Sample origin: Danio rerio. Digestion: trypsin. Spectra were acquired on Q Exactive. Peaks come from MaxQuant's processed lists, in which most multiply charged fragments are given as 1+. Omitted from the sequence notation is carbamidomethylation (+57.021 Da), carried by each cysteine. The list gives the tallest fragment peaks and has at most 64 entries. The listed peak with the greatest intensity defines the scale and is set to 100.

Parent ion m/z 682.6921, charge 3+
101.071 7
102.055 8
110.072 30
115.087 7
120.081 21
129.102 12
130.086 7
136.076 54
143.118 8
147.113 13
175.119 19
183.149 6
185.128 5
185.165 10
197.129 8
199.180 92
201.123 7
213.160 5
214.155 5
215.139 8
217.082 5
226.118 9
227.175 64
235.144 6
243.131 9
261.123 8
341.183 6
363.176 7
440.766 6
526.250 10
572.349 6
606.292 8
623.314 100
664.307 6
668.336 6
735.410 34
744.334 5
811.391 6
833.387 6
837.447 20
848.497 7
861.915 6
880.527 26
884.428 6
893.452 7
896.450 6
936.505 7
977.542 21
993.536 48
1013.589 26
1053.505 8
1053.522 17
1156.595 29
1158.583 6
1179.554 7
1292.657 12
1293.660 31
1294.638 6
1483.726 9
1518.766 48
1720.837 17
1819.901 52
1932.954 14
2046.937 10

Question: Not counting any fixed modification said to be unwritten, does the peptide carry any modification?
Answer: Nope.

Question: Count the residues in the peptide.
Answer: 18 amino acid residues.

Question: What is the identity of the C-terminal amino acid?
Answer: R, that is, arginine.

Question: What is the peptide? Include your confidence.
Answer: LLVSDPQHYGVTIPYTSR
Probability correct: 99%

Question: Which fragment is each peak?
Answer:
101.07: Q immonium
110.07: H immonium
136.08: Y immonium
175.12: y1
185.17: int LV-CO
197.13: int TI-H2O
199.18: a2
201.12: int VT
213.16: int LV
215.14: int TI
226.12: int PQ
227.18: b2
261.12: int PY
363.18: int PQH
606.29: y5-NH3
623.31: y5
735.41: b7-H2O
837.45: y7
936.51: y8
993.54: y9
1053.52: b9
1156.60: y10
1292.66: b12-H2O
1293.66: y11
1518.77: y13
1720.84: y15
1819.90: y16
1932.95: y17

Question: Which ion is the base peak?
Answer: The peak at m/z 623.314 is the ion y5, which here means the last 5 residues (PYTSR), charge 1+.

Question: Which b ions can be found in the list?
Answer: b2 and b9.